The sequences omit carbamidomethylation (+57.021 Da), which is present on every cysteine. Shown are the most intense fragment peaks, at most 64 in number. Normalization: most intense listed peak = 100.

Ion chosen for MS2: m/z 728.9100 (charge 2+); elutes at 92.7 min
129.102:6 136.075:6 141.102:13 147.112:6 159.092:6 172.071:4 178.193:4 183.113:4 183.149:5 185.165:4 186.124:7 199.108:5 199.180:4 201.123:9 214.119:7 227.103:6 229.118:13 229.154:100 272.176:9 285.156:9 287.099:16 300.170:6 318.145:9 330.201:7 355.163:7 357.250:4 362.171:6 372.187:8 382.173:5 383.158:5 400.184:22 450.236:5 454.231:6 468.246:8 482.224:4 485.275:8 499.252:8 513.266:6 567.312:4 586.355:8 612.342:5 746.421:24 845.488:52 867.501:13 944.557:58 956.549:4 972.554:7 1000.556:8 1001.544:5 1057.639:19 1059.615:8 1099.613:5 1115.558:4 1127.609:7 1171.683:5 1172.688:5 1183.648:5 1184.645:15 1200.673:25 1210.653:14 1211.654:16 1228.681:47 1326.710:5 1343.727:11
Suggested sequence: IDGNLVVRPYTPI [high, 99%]
Precursor mass error: -2.1 ppm; Matched intensity: 71%; Cleavages seen: 10 of 12; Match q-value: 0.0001; Neutral mass: 1455.805 Da; Residues the ladder does not order: P9-Y10, P12-I13
Fragment annotation: 136.075 (imm. Y) | 172.071 (GN internal) | 199.108 (TP internal) | 201.123 (a2+) | 229.118 (b2+) | 229.154 (y2+) | 285.156 (GNL internal) | 287.099 (DGN internal) | 330.201 (y3+) | 362.171 (PYT internal) | 372.187 (a4+) | 382.173 (b4-H2O+) | 383.158 (b4-NH3+) | 400.184 (b4+) | 485.275 (a5+) | 513.266 (b5+) | 612.342 (b6+) | 746.421 (y6+) | 845.488 (y7+) | 867.501 (b8+) | 944.557 (y8+) | 1057.639 (y9+) | 1127.609 (b10+) | 1171.683 (y10+) | 1172.688 (y10+ M+1) | 1200.673 (a11+) | 1210.653 (b11-H2O+) | 1211.654 (b11-NH3+) | 1228.681 (b11+) | 1326.710 (y12-NH3+) | 1343.727 (y12+)

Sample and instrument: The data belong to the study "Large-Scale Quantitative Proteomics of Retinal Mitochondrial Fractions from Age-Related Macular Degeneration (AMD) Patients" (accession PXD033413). Biological source: Homo sapiens. Conditions of this sample: material: retinal pigment epithelium, organelle-enriched fraction; clinical group: early AMD (Minnesota Grading System stage 2). Protein cleavage by trypsin. What were the spectra measured on? Orbitrap Fusion Lumos.